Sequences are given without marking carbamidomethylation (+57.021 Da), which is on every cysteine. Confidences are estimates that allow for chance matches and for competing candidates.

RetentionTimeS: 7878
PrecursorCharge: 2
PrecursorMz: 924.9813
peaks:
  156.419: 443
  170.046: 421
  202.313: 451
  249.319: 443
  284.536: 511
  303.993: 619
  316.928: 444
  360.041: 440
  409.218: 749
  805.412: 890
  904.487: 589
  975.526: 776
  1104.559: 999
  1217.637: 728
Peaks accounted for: y(3) 409.218, y(7) 805.412, y(8) 904.487, y(9) 975.526, y(10) 1104.559, y(11) 1217.637
Ranking:
#1 QGFGELLEAVPLADSFR (90%)
Modifications: none | Calculated mass: 1847.9418 Da | Backbone bonds with an ion: 6 of 16 | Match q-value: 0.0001 | Source protein: DNA-(apurinic or apyrimidinic site) endonuclease (APEX1, A0ABI7XEN7) | Position in protein: 352-368 | Species: Felis catus | Measured neutral mass: 1847.948 Da | Stretches of unproven order: Q1-L6, P11-D14, S15-R17

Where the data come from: The sample was prepared from Felis catus. Conditions of this sample: material: brain tissue; health: healthy. The protease used was trypsin. Fragmentation by HCD; spectra measured on Q Exactive HF.